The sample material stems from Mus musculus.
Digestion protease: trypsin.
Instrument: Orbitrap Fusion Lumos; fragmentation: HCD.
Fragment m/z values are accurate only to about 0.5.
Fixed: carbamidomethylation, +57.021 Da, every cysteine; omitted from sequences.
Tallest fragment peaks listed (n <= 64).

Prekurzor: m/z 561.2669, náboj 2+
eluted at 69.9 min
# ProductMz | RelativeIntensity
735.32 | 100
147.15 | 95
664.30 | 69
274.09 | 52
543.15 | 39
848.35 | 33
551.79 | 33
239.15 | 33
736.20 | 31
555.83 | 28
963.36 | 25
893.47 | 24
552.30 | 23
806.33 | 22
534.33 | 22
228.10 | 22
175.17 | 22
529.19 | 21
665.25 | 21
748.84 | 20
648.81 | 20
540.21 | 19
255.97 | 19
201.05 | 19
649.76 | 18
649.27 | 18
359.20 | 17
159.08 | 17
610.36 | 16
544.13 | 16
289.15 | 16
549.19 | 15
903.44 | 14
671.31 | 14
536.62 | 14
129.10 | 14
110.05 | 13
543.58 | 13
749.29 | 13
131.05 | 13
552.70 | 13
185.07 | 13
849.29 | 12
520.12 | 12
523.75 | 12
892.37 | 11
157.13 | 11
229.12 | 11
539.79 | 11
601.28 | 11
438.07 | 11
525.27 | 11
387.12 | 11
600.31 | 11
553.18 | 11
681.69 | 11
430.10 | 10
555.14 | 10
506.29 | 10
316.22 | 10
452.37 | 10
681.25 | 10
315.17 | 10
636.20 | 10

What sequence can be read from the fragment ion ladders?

The precursor appears at m/z 561.2669 with charge 2+; its neutral mass is 1120.519 Da.

The y ions, taken from the C-terminus, build up from water plus a proton (19.018):
y1 175.17: +156.15 = R
y2 289.15: +113.98 = N
y4 549.19: +260.04 = perhaps E + M, or F + L/I, or L/I + M(+15.99), or P + Y (order unknown)
y5 664.30: +115.11 = D
y6 735.32: +71.02 = A
y7 848.35: +113.03 = L/I
y8 963.36: +115.01 = D
Last y ion to MH+: 158.17 = perhaps A + S, or G + T (order unknown)

Here is the b series, read from the N-terminus and starting from a proton (1.007):
b2 159.08: +158.07 = perhaps A + S, or G + T (order unknown)
b3 274.09: +115.01 = D
b4 387.12: +113.03 = L/I

So far the sequence reads (158.07 Da)DLAD(260.04 Da)NR, with masses in place of the unread parts. Each L may be isoleucine.

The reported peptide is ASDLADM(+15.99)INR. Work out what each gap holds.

- AS: calculated 158.069, observed 158.07
- M(+15.99)I: calculated 260.119, observed 260.04
Calculated mass 1120.518 Da; observed 1120.519 Da.

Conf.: 0.99
Marked peaks: [(175.17, "y1"), (289.15, "y2"), (549.19, "y4"), (664.30, "y5"), (735.32, "y6"), (848.35, "y7"), (963.36, "y8"), (159.08, "b2"), (274.09, "b3"), (387.12, "b4"), (157.13, "y1-18"), (555.14, "b6-18"), (131.05, "a2"), (359.20, "a4"), (551.79, "prec-18^2+"), (665.25, "y5 13C"), (736.20, "y6 13C"), (849.29, "y7 13C")]